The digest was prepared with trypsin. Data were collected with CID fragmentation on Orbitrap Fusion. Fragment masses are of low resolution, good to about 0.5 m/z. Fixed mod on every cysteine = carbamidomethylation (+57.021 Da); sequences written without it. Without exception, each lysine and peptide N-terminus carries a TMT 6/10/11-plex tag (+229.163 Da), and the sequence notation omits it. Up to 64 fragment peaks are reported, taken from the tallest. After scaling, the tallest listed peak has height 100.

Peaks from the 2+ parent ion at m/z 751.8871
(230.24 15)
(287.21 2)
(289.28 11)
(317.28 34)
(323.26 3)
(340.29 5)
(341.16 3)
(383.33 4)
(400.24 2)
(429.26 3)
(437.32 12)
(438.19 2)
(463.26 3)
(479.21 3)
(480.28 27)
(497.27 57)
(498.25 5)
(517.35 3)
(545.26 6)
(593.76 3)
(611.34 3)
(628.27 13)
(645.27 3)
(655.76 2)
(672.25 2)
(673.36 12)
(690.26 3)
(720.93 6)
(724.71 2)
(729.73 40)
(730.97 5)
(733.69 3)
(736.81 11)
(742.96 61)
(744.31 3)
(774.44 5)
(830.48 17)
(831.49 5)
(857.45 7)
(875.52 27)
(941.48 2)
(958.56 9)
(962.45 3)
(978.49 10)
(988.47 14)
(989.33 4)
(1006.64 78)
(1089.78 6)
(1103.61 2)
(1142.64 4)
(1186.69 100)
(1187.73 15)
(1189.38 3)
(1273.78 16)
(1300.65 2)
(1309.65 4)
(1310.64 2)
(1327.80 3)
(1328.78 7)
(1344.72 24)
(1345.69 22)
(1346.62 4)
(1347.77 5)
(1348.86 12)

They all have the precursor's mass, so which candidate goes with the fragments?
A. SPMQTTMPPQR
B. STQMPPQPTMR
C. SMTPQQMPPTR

Option: A; peptide: SPMQTTMPPQR. Matched b and y fragment ions: 17 for A, 7 for B and 8 for C.

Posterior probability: 99%
Peak labels: a1 (289.28); b1 (317.28); y3-NH3 (383.33); y3 (400.24); y4 (497.27); y4 iso1 (498.25); a3 (517.35); y5-NH3 (611.34); y5 (628.27); b4 (673.36); y6 (729.73); p-H2O^2 (742.96); b5 (774.44); y7 (830.48); y7 iso1 (831.49); b6-H2O (857.45); b6 (875.52); y8-NH3 (941.48); y8 (958.56); a7 (978.49); b7-H2O (988.47); b7-H2O iso1 (989.33); b7 (1006.64); y9 (1089.78); b8 (1103.61); y10 (1186.69); y10 iso1 (1187.73); b10 (1328.78)